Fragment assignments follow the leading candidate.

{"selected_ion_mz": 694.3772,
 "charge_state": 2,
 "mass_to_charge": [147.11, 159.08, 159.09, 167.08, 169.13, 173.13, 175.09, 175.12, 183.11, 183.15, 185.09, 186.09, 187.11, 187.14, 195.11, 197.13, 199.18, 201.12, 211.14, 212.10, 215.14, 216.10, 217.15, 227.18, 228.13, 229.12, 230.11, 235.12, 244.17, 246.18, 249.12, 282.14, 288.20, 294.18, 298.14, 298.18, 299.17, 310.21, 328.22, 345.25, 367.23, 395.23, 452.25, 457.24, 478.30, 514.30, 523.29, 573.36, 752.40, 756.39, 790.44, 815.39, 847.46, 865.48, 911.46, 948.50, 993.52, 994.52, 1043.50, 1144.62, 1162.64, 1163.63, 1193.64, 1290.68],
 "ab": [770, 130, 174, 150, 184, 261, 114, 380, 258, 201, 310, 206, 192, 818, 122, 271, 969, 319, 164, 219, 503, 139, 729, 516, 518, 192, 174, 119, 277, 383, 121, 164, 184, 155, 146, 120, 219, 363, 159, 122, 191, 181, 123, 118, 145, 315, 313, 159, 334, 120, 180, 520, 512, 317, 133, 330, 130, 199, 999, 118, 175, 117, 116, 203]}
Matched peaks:
y1 +K: 147.11
y2 +V: 246.18
y3 +V: 345.25
y5 +LD: 573.36
y9: 993.52
y11 +SI: 1193.64
y12 +P: 1290.68
b2 +PP: 195.11
b3 +S: 282.14
b4 +I: 395.23
b8: 815.39
b10 +LD: 1043.50
y3-NH3: 328.22
a4: 367.23
int(PSI): 298.18
Top candidate: PPSISAFDLDVVK
Confidence in the match: 0.99
Other possibilities: n/a
Modifications: none
Formula: C64H102N14O20
Share of listed intensity explained: 25%
Neutral mass: 1386.740 Da
Specificity: one end was not made by the enzyme
Residues the ladder does not order: S5-D8, L9-D10

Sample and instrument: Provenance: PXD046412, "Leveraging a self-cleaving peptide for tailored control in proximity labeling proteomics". Sample: Homo sapiens. The sample: material: cells; extract: streptavidin pull-down of biotinylated proteins. Cleaved with trypsin. Spectra from Q Exactive HF. Multiply charged fragments may be listed at their singly charged m/z, since the data were charge-deconvoluted.